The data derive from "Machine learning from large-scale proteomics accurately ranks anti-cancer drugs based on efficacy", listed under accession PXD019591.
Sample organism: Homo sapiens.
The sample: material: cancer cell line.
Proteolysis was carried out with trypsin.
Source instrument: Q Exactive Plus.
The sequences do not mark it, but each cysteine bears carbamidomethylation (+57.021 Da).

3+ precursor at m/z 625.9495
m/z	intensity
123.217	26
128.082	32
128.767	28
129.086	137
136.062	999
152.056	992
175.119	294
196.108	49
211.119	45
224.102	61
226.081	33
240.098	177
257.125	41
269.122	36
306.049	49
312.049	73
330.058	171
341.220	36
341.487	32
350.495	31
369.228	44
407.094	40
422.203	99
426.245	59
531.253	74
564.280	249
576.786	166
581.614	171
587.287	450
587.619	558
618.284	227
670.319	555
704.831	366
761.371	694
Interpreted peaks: 175.119: y1, 531.253: y5, 618.284: y6, 422.203: y8^2+, 564.280: y10^2+, 670.319: y12^2+, 257.125: b2, 704.831: y13-H3PO4^2+, 761.371: y14-H3PO4^2+, 240.098: b2-NH3
ID: QQLS(+79.97)PDRQPQSSGPDR (0.99)
Modified residues: phosphorylation on S4
Formula: C72H119N26O31P
Monoisotopic mass: 1874.8272 Da
Explained intensity: 39%
Bonds covered: 7 of 15
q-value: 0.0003
Protein match: Kinesin-like protein KIF13A (KIF13A, Q9H1H9)
Protein positions: 633-648
Organism: Homo sapiens
Residues whose order the peaks leave open: L3-S4, P5-D6, R7-Q8, P9-Q10, S12-D15